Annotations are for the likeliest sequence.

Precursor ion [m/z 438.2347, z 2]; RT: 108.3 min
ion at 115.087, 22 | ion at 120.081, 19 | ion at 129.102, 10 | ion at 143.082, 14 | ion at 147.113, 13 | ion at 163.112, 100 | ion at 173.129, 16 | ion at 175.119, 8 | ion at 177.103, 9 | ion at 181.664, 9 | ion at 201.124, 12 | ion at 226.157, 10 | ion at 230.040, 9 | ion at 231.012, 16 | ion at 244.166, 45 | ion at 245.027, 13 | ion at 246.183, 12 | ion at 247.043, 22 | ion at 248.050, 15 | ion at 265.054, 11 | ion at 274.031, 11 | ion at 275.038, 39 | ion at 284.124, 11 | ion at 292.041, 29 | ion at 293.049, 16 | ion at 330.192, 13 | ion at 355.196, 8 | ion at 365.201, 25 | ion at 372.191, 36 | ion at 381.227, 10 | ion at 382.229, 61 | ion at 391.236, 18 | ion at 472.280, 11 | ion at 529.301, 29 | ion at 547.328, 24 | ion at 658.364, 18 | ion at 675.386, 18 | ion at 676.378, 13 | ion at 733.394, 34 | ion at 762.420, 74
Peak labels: y1 147.113, y2 246.183, y4 472.280, y5 529.301, y6 676.378, y7 733.394, b2 143.082, y1-H2O 129.102, y6-H2O 658.364, a2 115.087, internal GPE 284.124, imm F 120.081
Candidate sequences:
  AAGFGPEVK	firm, 99%
Modifications: none
Formula: C40H62N10O12
Calculated mass: 874.4549 Da
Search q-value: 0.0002
Residues the ladder does not order: P6-E7

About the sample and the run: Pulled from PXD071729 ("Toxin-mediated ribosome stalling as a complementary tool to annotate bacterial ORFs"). Organism(s): Mycobacterium tuberculosis H37Rv. Peptides were produced with trypsin as the protease. Measured on Orbitrap Eclipse.